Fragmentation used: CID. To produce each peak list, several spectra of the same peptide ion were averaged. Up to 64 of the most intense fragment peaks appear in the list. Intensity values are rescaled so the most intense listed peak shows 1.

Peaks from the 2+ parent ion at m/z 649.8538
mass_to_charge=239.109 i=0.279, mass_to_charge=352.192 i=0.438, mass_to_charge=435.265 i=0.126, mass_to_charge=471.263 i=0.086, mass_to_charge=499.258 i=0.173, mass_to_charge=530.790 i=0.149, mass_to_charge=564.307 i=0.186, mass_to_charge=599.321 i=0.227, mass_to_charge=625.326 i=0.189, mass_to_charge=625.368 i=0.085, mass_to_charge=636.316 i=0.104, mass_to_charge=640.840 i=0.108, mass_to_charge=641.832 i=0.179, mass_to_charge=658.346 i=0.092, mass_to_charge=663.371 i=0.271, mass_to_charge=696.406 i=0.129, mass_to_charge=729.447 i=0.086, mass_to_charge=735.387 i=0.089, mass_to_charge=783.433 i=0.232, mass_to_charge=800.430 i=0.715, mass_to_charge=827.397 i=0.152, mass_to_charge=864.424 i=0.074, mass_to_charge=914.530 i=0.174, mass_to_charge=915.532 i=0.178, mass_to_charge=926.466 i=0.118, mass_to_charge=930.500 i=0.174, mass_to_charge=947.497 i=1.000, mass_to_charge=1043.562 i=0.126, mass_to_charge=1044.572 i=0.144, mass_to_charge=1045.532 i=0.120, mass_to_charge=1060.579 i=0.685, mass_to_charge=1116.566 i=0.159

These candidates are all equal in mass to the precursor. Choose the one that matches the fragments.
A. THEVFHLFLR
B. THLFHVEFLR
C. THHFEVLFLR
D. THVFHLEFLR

The answer is B, THLFHVEFLR.

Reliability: 0.99
Peak labels: 435.265 y3 +FLR; 564.307 y4 +E; 663.371 y5 +V; 800.430 y6 +H; 947.497 y7 +F; 1060.579 y8 +L; 530.790 y8(2+); 599.321 y9(2+) +H; 239.109 b2 +TH; 352.192 b3 +L; 499.258 b4 +F; 636.316 b5 +H; 735.387 b6 +V; 864.424 b7 +E; 471.263 a4; 640.840 precursor-18(2+)